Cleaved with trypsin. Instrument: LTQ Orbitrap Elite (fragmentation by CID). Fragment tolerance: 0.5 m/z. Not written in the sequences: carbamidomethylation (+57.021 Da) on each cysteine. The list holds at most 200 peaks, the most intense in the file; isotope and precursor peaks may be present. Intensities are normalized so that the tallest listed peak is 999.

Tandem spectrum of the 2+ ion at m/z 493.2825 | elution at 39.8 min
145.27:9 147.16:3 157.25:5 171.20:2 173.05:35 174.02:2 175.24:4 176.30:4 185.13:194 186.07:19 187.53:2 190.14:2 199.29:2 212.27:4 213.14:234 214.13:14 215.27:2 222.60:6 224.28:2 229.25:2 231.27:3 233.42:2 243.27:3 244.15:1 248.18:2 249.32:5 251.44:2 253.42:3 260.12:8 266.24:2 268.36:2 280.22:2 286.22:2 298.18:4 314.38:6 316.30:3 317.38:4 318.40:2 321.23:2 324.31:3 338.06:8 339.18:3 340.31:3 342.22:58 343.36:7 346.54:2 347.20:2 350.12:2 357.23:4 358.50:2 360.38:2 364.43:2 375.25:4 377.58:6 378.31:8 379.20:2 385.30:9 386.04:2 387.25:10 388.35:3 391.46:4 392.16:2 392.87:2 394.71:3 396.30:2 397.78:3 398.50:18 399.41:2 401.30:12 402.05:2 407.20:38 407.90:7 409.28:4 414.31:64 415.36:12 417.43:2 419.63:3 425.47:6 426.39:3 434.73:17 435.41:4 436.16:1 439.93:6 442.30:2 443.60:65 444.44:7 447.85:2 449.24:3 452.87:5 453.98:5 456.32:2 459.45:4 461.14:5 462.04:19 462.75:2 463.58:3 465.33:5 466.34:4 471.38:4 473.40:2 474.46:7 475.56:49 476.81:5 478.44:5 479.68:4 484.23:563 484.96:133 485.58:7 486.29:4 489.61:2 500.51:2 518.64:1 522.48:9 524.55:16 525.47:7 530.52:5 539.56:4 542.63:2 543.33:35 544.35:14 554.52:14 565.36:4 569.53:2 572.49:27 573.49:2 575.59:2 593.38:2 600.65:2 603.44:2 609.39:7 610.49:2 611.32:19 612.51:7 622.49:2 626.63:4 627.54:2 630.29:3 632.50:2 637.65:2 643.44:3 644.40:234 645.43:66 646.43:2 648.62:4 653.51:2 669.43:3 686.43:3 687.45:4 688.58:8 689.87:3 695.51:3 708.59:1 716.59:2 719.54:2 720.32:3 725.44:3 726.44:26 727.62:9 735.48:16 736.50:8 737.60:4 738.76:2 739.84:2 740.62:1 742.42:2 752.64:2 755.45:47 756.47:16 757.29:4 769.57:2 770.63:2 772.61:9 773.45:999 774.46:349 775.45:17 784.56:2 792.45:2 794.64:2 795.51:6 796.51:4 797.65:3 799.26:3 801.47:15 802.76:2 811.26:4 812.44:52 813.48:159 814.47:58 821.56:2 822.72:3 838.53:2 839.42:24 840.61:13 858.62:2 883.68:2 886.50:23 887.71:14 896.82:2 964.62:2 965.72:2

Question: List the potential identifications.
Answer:
1. VIETEPGIK (0.99)

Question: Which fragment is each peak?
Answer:
773.45	y7
484.23	p-18^2
774.46	y7 13C
213.14	b2
644.40	y6
185.13	a2
645.43	y6 13C
414.31	y4
342.22	b3
755.45	y7-18
543.33	y5
572.49	b5
726.44	b7
839.42	b8
886.50	y8
756.47	y7-18 13C
544.35	y5 13C
840.61	b8 13C
415.36	y4 13C
727.62	b7 13C
573.49	b5 13C

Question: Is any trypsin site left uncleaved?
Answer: The peptide contains none.

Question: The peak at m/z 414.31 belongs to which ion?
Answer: You are looking at y4 at m/z 414.31, which corresponds to the last 4 residues (PGIK), charge 1+.